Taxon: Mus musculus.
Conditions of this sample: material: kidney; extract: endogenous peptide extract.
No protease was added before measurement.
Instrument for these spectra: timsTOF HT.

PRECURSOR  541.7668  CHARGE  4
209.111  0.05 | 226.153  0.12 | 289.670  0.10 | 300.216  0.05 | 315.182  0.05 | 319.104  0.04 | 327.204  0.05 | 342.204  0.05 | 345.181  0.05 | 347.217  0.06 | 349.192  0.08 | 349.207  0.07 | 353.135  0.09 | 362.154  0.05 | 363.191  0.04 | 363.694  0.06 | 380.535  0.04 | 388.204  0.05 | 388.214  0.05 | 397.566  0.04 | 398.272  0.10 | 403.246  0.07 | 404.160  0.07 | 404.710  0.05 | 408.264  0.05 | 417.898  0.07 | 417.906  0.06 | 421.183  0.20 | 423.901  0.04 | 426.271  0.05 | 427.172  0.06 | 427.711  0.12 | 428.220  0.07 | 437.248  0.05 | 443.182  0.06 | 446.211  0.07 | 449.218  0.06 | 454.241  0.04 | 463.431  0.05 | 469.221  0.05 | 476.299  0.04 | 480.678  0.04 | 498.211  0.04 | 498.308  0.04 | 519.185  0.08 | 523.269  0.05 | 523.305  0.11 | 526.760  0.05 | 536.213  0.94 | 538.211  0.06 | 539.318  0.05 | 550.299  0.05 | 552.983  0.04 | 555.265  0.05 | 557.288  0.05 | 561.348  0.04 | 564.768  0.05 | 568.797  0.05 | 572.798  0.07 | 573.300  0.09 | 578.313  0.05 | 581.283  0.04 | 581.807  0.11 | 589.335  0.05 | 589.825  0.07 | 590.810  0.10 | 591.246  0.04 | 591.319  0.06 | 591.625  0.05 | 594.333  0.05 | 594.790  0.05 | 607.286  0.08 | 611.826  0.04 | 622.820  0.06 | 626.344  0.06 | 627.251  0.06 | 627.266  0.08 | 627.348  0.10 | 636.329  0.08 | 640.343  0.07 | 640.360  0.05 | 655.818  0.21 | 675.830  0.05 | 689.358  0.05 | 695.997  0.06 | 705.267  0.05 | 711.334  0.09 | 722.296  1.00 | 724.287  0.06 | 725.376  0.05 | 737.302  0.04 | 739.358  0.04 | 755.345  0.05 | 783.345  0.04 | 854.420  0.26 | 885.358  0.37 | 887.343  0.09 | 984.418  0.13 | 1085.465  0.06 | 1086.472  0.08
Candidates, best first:
- VKHASMAEPKTVYWDRDM - 99%
Modifications: none
Elemental formula: C95H146N26O28S2
Intensity explained: 56%
Backbone bonds with an ion: 10 of 17
Annotated peaks: 226.15 -> int(PK); 327.20 -> int(PKT); 347.22 -> b3-H2O; 353.14 -> y5-NH3++; 363.19 -> b7++; 404.16 -> y3-NH3; 421.18 -> y3; 426.27 -> int(PKTV); 427.17 -> int(HASM); 427.71 -> b8++; 443.18 -> y6++; 449.22 -> int(VYW); 519.19 -> y4-NH3; 523.31 -> b5; 536.21 -> y4; 581.81 -> b11-H2O++; 589.34 -> int(PKTVY); 590.81 -> b11++; 607.29 -> y9++; 636.33 -> b6-H2O; 640.34 -> b12++; 655.82 -> y10++; 705.27 -> y5-NH3; 711.33 -> y11-H2O++; 722.30 -> y5; 725.38 -> b7; 854.42 -> b8; 885.36 -> y6; 984.42 -> y7; 1085.47 -> y8; 1086.47 -> y8 13C